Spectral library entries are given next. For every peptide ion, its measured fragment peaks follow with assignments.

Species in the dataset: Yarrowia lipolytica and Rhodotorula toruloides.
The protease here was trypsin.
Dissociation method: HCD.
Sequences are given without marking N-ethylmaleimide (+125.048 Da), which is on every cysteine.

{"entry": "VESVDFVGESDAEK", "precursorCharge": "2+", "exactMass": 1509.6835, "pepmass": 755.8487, "peaks": [[279.133, 100], [477.197, 17], [277.117, 16], [348.154, 15], [201.086, 11], [1096.471, 9, "y10"], [727.440, 9], [735.314, 9, "y7"], [1282.578, 8, "y12"], [120.080, 7, "F immonium"], [449.202, 7, "internal-SVDF"], [229.117, 6, "b2"], [834.384, 6, "y8"], [201.122, 5, "a2"], [182.080, 5], [981.450, 4, "y9"], [434.155, 4], [173.092, 4], [390.165, 4], [178.326, 3], [1195.542, 3, "y11"], [298.140, 3, "b3-H2O"], [732.828, 2], [642.334, 2], [408.174, 2], [316.150, 2, "b3"], [249.123, 2], [136.075, 2], [374.170, 2], [325.187, 1], [303.132, 1], [406.157, 1], [549.249, 1, "y5"], [302.134, 1, "internal-SVD"], [330.128, 1], [459.189, 1], [431.188, 1], [279.162, 1], [530.254, 1], [209.091, 1]]}
Confidence: 99%